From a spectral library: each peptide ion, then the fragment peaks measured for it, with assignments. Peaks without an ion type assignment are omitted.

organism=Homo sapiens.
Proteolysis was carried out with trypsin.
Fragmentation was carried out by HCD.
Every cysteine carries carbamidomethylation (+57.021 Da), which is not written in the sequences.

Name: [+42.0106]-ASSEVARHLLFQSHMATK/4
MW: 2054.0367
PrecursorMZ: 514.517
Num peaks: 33
102.055 18 imm E
110.071 36 imm H
114.055 47 b1
120.081 33 imm F
129.102 100 y1-H2O
130.086 31 y1-NH3
147.076 20 internal SS-CO
147.113 41 y1
171.113 13 internal VA
175.072 14 internal SS
201.087 16 b2
217.082 11 internal SE
248.160 17 y2
270.109 12 b3-H2O
319.197 13 y3
450.238 21 y4
475.228 13 y8^2
486.252 15 y17^4
486.506 16 y17^4 isotope
510.013 17 parent-H2O^4
510.267 12 parent-H2O^4 isotope
546.968 19 y14^3
587.291 15 y5
589.981 22 y15^3
618.992 28 y16^3
648.002 47 y17^3
770.414 16 y13^2
785.361 10 y7-NH3
802.386 21 y7
819.945 15 y14^2
884.473 14 y15^2
949.453 40 y8
1062.540 14 y9
Reliability: secure, 99%

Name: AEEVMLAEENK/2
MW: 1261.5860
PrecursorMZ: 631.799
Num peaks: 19
102.055 29 imm E
129.102 100 y1-H2O
130.086 29 y1-NH3
147.113 39 y1
173.092 57 a2
201.087 83 b2
261.155 17 y2
330.129 51 b3
340.150 38 internal EEV-H2O
358.161 32 internal EEV
372.188 11 y3-H2O
411.189 25 b4-H2O
429.197 20 b4
519.241 19 y4
590.279 42 y5
703.363 42 y6
834.400 84 y7
933.473 25 y8
1062.513 22 y9
Reliability: secure, 99%

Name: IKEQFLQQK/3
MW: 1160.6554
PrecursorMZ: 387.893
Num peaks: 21
101.071 9 imm Q
102.055 26 imm E
120.081 53 imm F
129.102 100 y1-H2O
130.086 34 y1-NH3
147.113 42 y1
242.185 5 b2
257.160 5 y2-H2O
258.145 13 y2-NH3
275.171 8 y2
371.230 6 b3
385.219 18 y3-H2O
386.203 23 y3-NH3
403.230 7 y3
516.320 15 y4
524.794 16 y8^2
629.331 4 b5-NH3
646.359 8 b5
663.379 5 y5
774.409 6 y6-NH3
920.469 5 y7
Reliability: secure, 99%

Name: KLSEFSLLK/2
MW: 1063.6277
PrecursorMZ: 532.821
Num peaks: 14
102.055 8 imm E
120.081 28 imm F
129.102 100 y1-H2O
130.086 19 y1-NH3
147.113 29 y1
224.175 4 b2-H2O
242.185 4 b2
260.197 8 y2
524.311 7 parent-NH3^2
607.381 5 y5
805.439 6 b7
823.456 30 y7
918.523 5 b8
936.541 16 y8
Reliability: secure, 99%